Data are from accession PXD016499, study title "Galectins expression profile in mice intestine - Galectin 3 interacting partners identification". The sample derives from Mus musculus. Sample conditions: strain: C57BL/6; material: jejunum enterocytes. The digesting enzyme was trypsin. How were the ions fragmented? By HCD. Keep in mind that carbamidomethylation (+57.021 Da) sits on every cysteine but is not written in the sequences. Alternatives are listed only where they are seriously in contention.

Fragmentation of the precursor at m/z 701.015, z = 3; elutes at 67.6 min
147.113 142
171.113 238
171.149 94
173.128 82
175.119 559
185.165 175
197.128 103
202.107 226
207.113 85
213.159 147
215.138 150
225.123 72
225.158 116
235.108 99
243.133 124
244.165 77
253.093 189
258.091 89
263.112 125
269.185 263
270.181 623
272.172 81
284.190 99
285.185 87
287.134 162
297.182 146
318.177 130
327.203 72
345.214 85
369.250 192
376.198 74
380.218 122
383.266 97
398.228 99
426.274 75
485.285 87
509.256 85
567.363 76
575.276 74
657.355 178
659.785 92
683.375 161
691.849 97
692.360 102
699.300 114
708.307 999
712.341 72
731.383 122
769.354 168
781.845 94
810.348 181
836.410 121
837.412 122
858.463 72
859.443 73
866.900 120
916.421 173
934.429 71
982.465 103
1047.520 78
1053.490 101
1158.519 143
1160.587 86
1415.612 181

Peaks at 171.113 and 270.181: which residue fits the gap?
The observed gap, 99.068, agrees with the residue mass of valine (V), 99.068.

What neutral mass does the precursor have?
Result 2100.023 Da; calc: (m/z − 1.00728) × 3.

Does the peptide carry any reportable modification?
Nope.

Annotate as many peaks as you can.
y1+	147.113
b2+	171.113
b3+	270.181
y3+	318.177
b4+	369.250
y5+	575.276
y11++	659.785
y12-H2O++	699.300
y12++	708.307
y6+	712.341
y7+	769.354
y13++	781.845
y14++	810.348
y15++	866.900
y8+	916.421
y10+	1158.519
y12+	1415.612

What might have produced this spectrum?
GLVVLGFPCNQFGHQENGK [near certain]